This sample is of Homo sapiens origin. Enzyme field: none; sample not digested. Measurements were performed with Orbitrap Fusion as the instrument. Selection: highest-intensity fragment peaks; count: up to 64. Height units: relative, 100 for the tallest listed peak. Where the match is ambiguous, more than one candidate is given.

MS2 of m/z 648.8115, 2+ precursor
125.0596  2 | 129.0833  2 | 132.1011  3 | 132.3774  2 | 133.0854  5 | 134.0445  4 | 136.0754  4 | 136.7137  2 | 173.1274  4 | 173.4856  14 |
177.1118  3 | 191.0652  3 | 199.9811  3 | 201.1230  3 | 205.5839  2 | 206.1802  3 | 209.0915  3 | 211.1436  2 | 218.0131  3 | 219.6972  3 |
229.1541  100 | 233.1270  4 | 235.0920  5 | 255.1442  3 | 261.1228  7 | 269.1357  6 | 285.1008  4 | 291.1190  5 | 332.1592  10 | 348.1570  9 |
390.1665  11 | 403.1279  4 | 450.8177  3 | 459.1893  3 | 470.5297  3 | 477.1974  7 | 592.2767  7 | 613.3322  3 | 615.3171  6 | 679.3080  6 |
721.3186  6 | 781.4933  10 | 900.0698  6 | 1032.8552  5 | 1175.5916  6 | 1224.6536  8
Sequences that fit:
- SLM(+15.99)PFSPYEPL (confident, 99%)
Formula: C61H89N11O18S
Explained intensity: 60%
Bond coverage: 6 of 10
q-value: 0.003
Measured neutral mass: 1295.608 Da
Peaks accounted for:
125.0596  2 (unknown) | 129.0833  2 (unknown) | 132.1011  3 (y1) | 132.3774  2 (unknown) | 133.0854  5 (unknown) | 134.0445  4 (unknown) | 136.0754  4 (imm(Y)) | 136.7137  2 (unknown) | 173.1274  4 (a2) | 173.4856  14 (unknown) |
177.1118  3 (unknown) | 191.0652  3 (unknown) | 199.9811  3 (unknown) | 201.1230  3 (b2) | 205.5839  2 (unknown) | 206.1802  3 (unknown) | 209.0915  3 (unknown) | 211.1436  2 (y2-H2O) | 218.0131  3 (unknown) | 219.6972  3 (unknown) |
229.1541  100 (y2) | 233.1270  4 (internal LM(+15.99)-CO) | 235.0920  5 (unknown) | 255.1442  3 (unknown) | 261.1228  7 (internal LM(+15.99)) | 269.1357  6 (unknown) | 285.1008  4 (unknown) | 291.1190  5 (unknown) | 332.1592  10 (internal PFS) | 348.1570  9 (b3) |
390.1665  11 (internal PYE) | 403.1279  4 (unknown) | 450.8177  3 (unknown) | 459.1893  3 (unknown) | 470.5297  3 (unknown) | 477.1974  7 (internal SPYE) | 592.2767  7 (b5) | 613.3322  3 (unknown) | 615.3171  6 (b6-CH4SO) | 679.3080  6 (b6) |
721.3186  6 (internal PFSPYE) | 781.4933  10 (unknown) | 900.0698  6 (unknown) | 1032.8552  5 (unknown) | 1175.5916  6 (unknown) | 1224.6536  8 (unknown)